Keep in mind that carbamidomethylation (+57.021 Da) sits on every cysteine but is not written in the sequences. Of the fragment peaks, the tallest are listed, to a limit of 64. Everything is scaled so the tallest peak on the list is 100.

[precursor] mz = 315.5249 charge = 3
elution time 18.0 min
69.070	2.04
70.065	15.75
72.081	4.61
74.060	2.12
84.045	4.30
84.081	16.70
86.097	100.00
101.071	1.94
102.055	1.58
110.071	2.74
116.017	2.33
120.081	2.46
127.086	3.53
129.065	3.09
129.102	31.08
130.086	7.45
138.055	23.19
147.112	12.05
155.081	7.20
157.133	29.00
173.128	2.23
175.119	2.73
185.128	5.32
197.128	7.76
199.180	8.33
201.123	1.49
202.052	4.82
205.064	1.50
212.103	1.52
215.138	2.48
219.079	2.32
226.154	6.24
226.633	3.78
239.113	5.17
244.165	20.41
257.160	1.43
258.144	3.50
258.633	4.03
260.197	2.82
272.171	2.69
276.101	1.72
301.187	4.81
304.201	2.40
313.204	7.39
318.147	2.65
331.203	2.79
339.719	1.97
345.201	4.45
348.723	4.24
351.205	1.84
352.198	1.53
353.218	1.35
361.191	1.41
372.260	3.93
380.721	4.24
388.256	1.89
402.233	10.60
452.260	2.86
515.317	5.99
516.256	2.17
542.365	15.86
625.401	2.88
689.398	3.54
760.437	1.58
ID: ALAM[+15.9949]GLKPK
Est. probability: 99%
Could also be: nothing close
Formula: C42H77N11O11S
Theoretical neutral mass: 943.5525 Da
Precursor mass error: +0.4 ppm
Explained intensity: 66%
Bonds covered: 6 of 8
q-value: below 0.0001
Protein: acetyl-CoA C-acyltransferase (MEDL_21777, A0A8S3RL88)
Labelled peaks: P immonium (70.065) | y_1(2+) (74.060) | K-NH3 immonium (84.081) | L/I immonium (86.097) | y_1-H2O (129.102) | y_1-NH3 (130.086) | y_1 (147.112) | a_2 (157.133) | b_2 (185.128) | internal-M[+15.9949]G (205.064) | internal-AM[+15.9949] (219.079) | y_2-H2O (226.154) | y_2 (244.165) | internal-AM[+15.9949]G (276.101) | y_6-CH4SO(2+) (313.204) | internal-M[+15.9949]GL (318.147) | y_6(2+) (345.201) | y_7-CH4SO(2+) (348.723) | b_7(2+) (351.205) | y_3 (372.260) | y_7(2+) (380.721) | y_5 (542.365) | y_6-CH4SO (625.401) | y_6 (689.398) | y_7 (760.437)

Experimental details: The analysed material came from Mytilus edulis. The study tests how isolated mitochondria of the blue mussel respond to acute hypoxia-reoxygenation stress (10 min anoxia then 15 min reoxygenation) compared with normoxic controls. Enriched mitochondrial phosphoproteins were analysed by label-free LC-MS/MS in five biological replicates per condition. Recorded for this sample: material: digestive gland mitochondria; extract: phosphoprotein enrichment; treatment: normoxic control. Protease: trypsin. Spectra from Q Exactive.